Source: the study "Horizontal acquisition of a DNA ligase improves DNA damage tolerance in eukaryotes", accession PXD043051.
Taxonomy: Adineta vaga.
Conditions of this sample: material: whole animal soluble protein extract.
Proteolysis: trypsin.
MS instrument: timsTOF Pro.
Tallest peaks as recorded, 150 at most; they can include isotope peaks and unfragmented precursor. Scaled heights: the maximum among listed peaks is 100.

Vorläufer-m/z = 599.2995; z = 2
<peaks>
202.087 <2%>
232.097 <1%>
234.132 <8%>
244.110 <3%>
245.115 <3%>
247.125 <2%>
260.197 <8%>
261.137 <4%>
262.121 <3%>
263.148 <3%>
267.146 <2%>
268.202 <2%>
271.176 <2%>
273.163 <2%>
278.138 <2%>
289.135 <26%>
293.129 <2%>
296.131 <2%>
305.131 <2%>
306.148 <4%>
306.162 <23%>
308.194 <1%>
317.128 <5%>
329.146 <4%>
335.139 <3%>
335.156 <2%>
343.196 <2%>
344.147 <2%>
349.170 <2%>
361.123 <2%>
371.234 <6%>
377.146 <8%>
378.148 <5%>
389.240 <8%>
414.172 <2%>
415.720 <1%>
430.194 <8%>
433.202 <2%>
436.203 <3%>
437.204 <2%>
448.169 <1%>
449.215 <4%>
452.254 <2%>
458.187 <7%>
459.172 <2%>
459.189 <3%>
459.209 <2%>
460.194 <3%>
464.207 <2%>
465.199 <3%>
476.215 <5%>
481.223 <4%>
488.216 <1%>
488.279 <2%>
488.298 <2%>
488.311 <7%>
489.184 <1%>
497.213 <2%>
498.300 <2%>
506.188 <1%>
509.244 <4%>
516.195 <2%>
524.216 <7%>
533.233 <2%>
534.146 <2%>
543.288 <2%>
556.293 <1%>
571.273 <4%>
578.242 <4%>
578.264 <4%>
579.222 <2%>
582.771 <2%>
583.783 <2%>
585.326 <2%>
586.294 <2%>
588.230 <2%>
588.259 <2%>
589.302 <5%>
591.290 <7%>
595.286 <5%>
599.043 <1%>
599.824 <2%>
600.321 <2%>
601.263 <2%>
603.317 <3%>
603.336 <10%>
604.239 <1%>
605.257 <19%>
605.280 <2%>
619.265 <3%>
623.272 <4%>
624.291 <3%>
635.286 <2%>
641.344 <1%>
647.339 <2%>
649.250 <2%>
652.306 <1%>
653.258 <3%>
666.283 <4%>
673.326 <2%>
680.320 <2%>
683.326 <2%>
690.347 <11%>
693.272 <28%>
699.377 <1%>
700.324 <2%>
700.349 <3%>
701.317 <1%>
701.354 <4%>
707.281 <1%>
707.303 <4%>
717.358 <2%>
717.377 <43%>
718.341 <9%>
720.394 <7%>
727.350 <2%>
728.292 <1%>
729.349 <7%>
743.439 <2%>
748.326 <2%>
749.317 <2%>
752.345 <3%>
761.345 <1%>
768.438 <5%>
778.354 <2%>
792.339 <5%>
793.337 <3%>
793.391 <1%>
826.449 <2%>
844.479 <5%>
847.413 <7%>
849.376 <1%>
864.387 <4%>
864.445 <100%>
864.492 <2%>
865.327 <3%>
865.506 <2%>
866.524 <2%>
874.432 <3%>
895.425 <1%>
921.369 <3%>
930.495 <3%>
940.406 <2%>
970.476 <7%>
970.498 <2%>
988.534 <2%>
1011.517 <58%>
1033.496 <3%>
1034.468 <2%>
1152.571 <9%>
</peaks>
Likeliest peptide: WFFNDVELK
Confidence: 99%
Not ruled out: none in contention
Molecular formula: C59H80N12O15
Monoisotopic mass: 1196.5866 Da
Backbone bonds with an ion: 7 of 8
Marked peaks: 260.197 y2+ | 306.162 a2+ | 329.146 internal-NDV | 344.147 internal-DVE | 377.146 internal-FND | 389.240 y3+ | 458.187 internal-NDVE | 459.189 internal-NDVE 13C | 476.215 internal-FNDV | 481.223 b3+ | 488.311 y4+ | 524.216 internal-FFND | 578.242 b4-NH3+ | 585.326 y5-H2O+ | 603.336 y5+ | 693.272 b5-NH3+ | 700.349 y6-NH3+ | 717.377 y6+ | 792.339 b6-NH3+ | 793.337 b6-NH3+ 13C | 847.413 y7-NH3+ | 864.445 y7+ | 921.369 b7-NH3+ | 1011.517 y8+ | 1034.468 b8-NH3+